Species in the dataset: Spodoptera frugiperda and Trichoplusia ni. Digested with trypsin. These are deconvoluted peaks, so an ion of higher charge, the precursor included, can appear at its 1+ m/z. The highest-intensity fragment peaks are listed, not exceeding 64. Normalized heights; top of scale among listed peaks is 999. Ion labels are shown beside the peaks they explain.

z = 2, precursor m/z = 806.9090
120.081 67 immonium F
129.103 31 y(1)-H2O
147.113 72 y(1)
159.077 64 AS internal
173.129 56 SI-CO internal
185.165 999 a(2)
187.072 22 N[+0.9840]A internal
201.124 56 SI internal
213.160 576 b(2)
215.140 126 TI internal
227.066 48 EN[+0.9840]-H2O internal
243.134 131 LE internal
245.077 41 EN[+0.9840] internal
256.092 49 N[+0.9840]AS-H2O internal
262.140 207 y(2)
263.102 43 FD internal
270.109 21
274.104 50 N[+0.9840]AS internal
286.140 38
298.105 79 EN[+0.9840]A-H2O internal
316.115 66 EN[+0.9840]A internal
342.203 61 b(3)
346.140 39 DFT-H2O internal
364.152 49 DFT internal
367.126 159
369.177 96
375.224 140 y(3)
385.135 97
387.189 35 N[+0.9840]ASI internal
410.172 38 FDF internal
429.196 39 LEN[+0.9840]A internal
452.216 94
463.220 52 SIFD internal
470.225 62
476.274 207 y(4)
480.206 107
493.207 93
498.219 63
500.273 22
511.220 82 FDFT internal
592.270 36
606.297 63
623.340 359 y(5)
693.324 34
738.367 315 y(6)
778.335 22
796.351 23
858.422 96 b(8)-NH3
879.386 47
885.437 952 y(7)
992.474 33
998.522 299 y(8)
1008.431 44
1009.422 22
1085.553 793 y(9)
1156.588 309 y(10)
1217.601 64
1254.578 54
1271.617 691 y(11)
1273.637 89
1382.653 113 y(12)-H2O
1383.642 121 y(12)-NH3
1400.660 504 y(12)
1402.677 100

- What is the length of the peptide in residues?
  Residue count: 14.

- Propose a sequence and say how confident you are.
  VLEN[+0.9840]ASIFDFTIDK [firm, 99%]

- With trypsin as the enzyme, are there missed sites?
  None were missed.

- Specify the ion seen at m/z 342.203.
  m/z 342.203 represents b(3), namely the first 3 residues (VLE), charge 1+.